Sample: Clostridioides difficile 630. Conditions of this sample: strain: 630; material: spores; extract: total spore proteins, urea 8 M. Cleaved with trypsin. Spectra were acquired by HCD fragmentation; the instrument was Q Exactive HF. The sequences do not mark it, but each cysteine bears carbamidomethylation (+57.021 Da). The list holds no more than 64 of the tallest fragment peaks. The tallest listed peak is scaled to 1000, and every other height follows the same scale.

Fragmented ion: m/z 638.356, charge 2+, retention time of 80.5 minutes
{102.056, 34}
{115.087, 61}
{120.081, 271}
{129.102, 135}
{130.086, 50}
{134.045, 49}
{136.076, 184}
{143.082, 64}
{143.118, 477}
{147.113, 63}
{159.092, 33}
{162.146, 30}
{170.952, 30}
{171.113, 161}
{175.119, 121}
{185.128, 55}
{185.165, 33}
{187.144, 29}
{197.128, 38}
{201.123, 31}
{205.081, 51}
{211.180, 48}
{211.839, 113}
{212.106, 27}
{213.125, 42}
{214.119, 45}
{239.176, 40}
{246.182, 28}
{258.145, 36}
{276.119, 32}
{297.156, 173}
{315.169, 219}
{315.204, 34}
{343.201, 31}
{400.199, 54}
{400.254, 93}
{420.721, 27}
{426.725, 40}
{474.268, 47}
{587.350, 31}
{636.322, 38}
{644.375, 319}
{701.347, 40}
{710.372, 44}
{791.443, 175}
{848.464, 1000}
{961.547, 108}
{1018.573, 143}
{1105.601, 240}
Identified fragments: 175.119: y1, 474.268: y4, 587.350: y5, 644.375: y6, 791.443: y7, 848.464: y8, 961.547: y9, 1018.573: y10, 1105.601: y11, 171.113: b2, 258.145: b3, 315.169: b4, 297.156: b4-H2O, 143.118: a2, 201.123: internal-IS, 102.056: E immonium, 120.081: F immonium
Likeliest peptide: GISGIGFGLGIER
Probability correct: 0.99
Monoisotopic mass: 1274.6983 Da; Explained intensity: 68%; Bonds covered: 9 of 12; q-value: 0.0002; Neutral mass: 1274.697 Da